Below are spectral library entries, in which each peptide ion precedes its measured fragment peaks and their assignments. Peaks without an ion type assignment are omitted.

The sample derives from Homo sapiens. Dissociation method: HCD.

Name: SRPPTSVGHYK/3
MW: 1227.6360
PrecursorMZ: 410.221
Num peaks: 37
110.072 32 imm(H)
129.103 23 y1-H2O
130.087 13 y1-NH3
136.076 46 imm(Y)
147.113 20 y1
167.094 12 int. GH-CO
195.088 42 int. GH
224.122 5 y3++
227.115 58 b2-NH3
244.141 57 b2
252.633 9 y4++
261.147 14 b5-H2O++
273.136 10 int. HY-CO
294.156 17 int. VGH
301.131 12 int. HY
302.168 12 y5++
304.663 19 b6-H2O++
310.177 41 y2
341.194 100 b3
358.152 28 int. GHY
381.190 15 int. SVGH
404.217 29 precursor-H2O+++
429.229 5 y3-H2O
447.236 16 y3
457.220 5 int. VGHY
486.249 5 y4-H2O
504.259 94 y4
511.302 10 a5
521.285 36 b5-H2O
539.297 23 b5
598.332 10 a6
603.327 30 y5
608.317 33 b6-H2O
626.327 49 b6
690.360 54 y6
782.419 8 b8
791.411 11 y7
Estimated confidence: 0.99

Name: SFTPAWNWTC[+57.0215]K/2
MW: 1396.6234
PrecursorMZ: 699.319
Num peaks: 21
120.081 42 imm(F)
129.103 8 y1-H2O
133.044 6 imm(C(cam))
141.102 11 int. PA-CO
147.113 8 y1
159.092 33 imm(W)
169.097 28 int. PA
199.108 6 int. TP
207.113 100 a2
235.106 76 b2
249.123 11 int. FT
307.143 13 y2
336.153 22 b3
408.190 25 y3
531.744 39 y8++
582.271 11 y9++
594.271 13 y4
708.310 23 y5
894.391 45 y6
965.422 34 y7
1062.487 72 y8
Estimated confidence: 0.99

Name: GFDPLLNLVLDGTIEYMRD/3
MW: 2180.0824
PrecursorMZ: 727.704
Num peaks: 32
120.081 62 imm(F)
136.076 8 imm(Y)
159.077 4 int. GT
177.103 63 a2
183.150 7 int. PL-CO
185.166 6 int. LV-CO
200.140 5 int. LN-CO
201.125 11 int. LD-CO
205.098 34 b2
211.146 22 int. PL
213.160 7 int. LV
215.140 6 int. TI
228.135 20 int. LN
229.118 6 int. LD
243.136 8 int. IE
273.123 5 y2-NH3
290.147 22 y2
320.126 23 b3
324.231 9 int. PLL
326.172 8 int. DPL
327.205 12 int. NLV
421.187 28 y3
584.253 81 y4
643.348 9 b6
713.293 100 y5
740.358 9 b7-NH3
826.379 21 y6
853.447 8 b8-NH3
984.447 12 y8
1099.471 21 y9
1194.560 7 y10-H2O
1212.565 9 y10
Estimated confidence: 0.99

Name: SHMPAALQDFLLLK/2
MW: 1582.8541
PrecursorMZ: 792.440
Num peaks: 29
110.072 1 imm(H)
120.082 1 imm(F)
129.103 2 y1-H2O
147.113 2 y1
197.104 4 a2
207.088 2 b2-H2O
225.099 100 b2
240.136 2 int. PAA
260.197 6 y2
269.108 1 int. HM
338.131 12 b3-H2O
356.140 74 b3
373.283 2 y3
481.278 2 int. PAALQ
486.366 2 y4
549.761 1 b10++
595.269 2 b6
596.304 2 int. PAALQD
614.871 5 y11++
633.429 5 y5
680.391 7 y12++
748.470 2 y6
876.526 2 y7
951.440 2 b9
989.610 4 y8
1060.645 2 y9
1228.734 66 y11
1324.670 3 b12
1359.772 14 y12
Estimated confidence: 0.99